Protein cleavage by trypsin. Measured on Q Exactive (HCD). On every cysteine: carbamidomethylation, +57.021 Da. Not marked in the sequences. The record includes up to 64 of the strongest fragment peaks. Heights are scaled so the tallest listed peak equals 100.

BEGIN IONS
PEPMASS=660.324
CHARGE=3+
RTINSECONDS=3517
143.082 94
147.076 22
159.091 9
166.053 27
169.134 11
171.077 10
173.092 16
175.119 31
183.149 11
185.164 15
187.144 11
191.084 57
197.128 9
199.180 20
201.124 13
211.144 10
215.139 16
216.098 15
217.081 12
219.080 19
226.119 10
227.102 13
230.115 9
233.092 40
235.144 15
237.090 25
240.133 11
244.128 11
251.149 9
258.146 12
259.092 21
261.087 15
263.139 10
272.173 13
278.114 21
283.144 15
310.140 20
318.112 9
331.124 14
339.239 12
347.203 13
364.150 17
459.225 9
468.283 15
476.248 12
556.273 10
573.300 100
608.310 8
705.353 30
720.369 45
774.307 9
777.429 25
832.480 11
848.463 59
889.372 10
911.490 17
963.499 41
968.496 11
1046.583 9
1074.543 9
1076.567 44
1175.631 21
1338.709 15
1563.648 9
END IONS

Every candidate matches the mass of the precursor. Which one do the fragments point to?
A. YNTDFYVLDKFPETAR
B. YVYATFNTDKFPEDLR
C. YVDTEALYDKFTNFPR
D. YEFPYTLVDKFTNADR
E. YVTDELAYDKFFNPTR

A fits best.

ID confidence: 99%
Explained peaks: y5 = 573.300 | y7 = 848.463 | y6 = 720.369 | y9 = 1076.567 | y8 = 963.499 | y1 = 175.119 | y10 = 1175.631 | b2 = 278.114 | TDF internal = 364.150 | b2-17 = 261.087 | y11 = 1338.709 | NTD internal = 331.124 | y3 = 347.203 | y4 = 476.248 | y5-17 = 556.273 | y4-17^2+ = 230.115 | y4-17 = 459.225